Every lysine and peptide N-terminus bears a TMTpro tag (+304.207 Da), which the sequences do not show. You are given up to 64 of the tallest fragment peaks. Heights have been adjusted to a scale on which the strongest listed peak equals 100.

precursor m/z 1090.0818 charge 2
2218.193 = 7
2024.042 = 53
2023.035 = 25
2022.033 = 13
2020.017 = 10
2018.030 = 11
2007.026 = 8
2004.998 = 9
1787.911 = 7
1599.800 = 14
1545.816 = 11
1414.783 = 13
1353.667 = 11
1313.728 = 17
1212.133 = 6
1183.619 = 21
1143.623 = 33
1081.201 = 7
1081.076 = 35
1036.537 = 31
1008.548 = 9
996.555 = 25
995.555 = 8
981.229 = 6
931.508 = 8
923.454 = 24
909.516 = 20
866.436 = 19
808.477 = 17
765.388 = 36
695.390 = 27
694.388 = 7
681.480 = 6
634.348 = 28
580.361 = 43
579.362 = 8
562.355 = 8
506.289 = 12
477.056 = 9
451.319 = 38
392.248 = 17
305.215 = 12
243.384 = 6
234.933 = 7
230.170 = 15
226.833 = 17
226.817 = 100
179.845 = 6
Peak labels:
y1 +K	451.319
y2 +E	580.361
y3 +D	695.390
y4 +I	808.477
y5 +T	909.516
y6 +S	996.555
y7 +F	1143.623
y9 +GL	1313.728
y10 +T	1414.783
y11 +M	1545.816
y13 +NQ	1787.911
b1 +S	392.248
b2 +N	506.289
b3 +Q	634.348
b4 +M	765.388
b5 +T	866.436
b6 +G	923.454
b7 +L	1036.537
b8 +F	1183.619
b12	1599.800
y2-H2O	562.355
b10-H2O	1353.667
a7	1008.548
parent-H2O(2+)	1081.076
intact tag	305.215
Plausible peptides:
1) SNQMTGLFSTIDEK 99%
Modified residues: only the fixed ones; Molecular formula: C82[13C]14H157N19[15N]4O31S; Calculated mass: 2178.1488 Da; Error: +0.1 ppm; Matched intensity: 60%; Observed mass: 2178.149 Da; Order taken from the database: none

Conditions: Digested with trypsin. Acquisition instrument: Orbitrap Fusion Lumos.